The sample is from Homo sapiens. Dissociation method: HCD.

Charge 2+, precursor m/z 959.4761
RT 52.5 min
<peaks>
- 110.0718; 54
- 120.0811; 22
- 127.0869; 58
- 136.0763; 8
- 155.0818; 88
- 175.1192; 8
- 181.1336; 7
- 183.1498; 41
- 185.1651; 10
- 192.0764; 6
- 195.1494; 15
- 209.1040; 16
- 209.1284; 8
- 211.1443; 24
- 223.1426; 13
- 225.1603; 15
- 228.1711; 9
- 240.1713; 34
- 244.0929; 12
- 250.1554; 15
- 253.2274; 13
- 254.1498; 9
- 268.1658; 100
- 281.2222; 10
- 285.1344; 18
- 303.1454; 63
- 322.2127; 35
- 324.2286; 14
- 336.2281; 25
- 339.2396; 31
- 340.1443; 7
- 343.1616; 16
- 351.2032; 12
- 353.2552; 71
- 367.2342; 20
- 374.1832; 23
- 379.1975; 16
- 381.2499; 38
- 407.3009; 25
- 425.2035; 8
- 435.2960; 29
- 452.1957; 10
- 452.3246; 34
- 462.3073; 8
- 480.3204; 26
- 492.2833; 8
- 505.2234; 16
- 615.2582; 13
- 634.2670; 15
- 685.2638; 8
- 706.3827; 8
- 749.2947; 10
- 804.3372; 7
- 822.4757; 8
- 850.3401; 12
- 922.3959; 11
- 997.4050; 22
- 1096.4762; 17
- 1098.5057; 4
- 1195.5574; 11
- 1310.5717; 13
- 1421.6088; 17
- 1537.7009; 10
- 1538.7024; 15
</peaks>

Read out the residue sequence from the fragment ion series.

Taking the precursor at m/z 959.4761 with its charge of 2+, we get a neutral mass of 1916.938 Da.

Stepping through the y ions from the C-terminus, beginning from water plus a proton (19.018):
y2 303.1454: +284.1276 = tentatively F + H, order unknown
y3 374.1832: +71.0378 = A
y4 505.2234: +131.0402 = M
y5 634.2670: +129.0436 = E
y6 749.2947: +115.0277 = D
y7 850.3401: +101.0454 = T
y8 997.4050: +147.0649 = F
y9 1096.4762: +99.0712 = V
y10 1195.5574: +99.0812 = V
y11 1310.5717: +115.0143 = D
y13 1537.7009: +227.1292 = tentatively A + R, or L/I + N, or Q + V, order unknown
Between the last y ion and the whole peptide (MH+): 380.24 = residues not identified by this step

b series read N-terminus first; origin at a proton (1.007):
b2 155.0818: +154.0745 = tentatively G + P, order unknown
b3 268.1658: +113.0840 = L/I
b4 381.2499: +113.0841 = L/I
b5 480.3204: +99.0705 = V
b? 822.4757: +342.1553 = residues not identified by this step

Across the two ladders, b 480.3204 to the complement of y 1310.5717: 128.06 = Q

Together the steps give <gap 154.0745>LLVQDVVFTDEMA<gap 284.1276>, with each open stretch written as its mass. I and L are not distinguished.

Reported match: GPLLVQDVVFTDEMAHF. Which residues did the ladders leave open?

GP accounts for the 154.0745 gap (calc. 154.074).
HF accounts for the 284.1276 gap (calc. 284.127).
Calculated mass 1916.934 Da; observed 1916.938 Da.

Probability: 99%
What each peak is:
immonium H	110.0718
immonium F	120.0811
a2	127.0869
b2	155.0818
internal PL-28	183.1498
internal AH	209.1040
internal PL	211.1443
a3	240.1713
internal QD	244.0929
b3-18	250.1554
b3	268.1658
y2-18	285.1344
y2	303.1454
internal PLL	324.2286
internal MAH	340.1443
internal VQD	343.1616
a4	353.2552
y3	374.1832
b4	381.2499
a5	452.3246
b5-18	462.3073
b5	480.3204
y4	505.2234
y5	634.2670
b7-17	706.3827
y6	749.2947
b8	822.4757
y7	850.3401
y8	997.4050
y9	1096.4762
y10	1195.5574
y11	1310.5717
y12-17	1421.6088
y13	1537.7009
y13 iso1	1538.7024